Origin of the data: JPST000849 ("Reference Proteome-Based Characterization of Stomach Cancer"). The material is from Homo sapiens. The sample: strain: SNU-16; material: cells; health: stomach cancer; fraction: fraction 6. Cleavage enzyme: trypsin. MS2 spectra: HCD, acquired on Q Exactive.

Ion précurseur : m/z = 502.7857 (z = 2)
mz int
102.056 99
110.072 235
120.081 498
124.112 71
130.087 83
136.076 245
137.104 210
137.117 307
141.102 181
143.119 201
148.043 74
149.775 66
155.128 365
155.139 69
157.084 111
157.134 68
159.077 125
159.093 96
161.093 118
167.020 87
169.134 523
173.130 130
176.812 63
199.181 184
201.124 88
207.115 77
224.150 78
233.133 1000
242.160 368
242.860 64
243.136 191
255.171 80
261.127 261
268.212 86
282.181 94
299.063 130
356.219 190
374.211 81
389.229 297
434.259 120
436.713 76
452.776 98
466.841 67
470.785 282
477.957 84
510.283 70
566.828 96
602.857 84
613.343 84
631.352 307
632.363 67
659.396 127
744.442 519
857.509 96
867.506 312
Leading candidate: M(ox)ILELFSK(+8) (prob. 0.99)
Calculated mass: 1003.5504 Da
Matched intensity: 50%
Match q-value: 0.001
Taxon: Homo sapiens
Assignments:
102.056	E immonium
120.081	F immonium
137.117	y_1-H2O+
155.128	y_1+
224.150	y_2-H2O+
233.133	a_2+
242.160	y_2+
243.136	int LE
261.127	b_2+
356.219	int ILE
374.211	b_3+
389.229	y_3+
470.785	precursor-CH4SO++
613.343	y_5-H2O+
631.352	y_5+
744.442	y_6+